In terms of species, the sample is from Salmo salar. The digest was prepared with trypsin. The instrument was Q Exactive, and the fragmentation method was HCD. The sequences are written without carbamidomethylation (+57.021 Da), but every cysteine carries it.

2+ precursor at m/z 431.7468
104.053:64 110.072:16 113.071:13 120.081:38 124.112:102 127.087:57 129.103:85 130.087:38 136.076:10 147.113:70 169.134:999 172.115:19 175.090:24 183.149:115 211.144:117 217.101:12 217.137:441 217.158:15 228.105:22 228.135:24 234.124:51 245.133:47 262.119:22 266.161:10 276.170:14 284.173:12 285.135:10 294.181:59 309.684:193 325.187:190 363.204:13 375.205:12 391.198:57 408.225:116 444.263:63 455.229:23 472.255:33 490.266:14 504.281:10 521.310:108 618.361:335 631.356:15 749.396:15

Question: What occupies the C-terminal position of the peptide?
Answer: Lysine (K)

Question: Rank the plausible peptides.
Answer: LMPLNFK, 0.99

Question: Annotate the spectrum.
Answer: {"y1+": 147.113, "y2+": 294.181, "y3+": 408.225, "y4+": 521.310, "y5+": 618.361, "y5++": 309.684, "y6+": 749.396, "y6++": 375.205, "b2+": 245.133, "y1-H2O+": 129.103, "y1-NH3+": 130.087, "y2-H2O+": 276.170, "y3-NH3+": 391.198, "y4-NH3+": 504.281, "a2+": 217.137, "int(PL-CO)": 183.149, "int(PL)": 211.144, "int(LN)": 228.135, "int(NF-CO)": 234.124, "int(NF)": 262.119, "int(PLN)": 325.187, "int(PLNF)": 472.255, "imm(M)": 104.053, "imm(F)": 120.081}

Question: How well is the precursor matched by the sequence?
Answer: The expected m/z is 431.7464, making the error +0.9 ppm.

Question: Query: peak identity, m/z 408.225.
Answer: Identity of m/z 408.225: y3+ - the last 3 residues (NFK), charge 1+.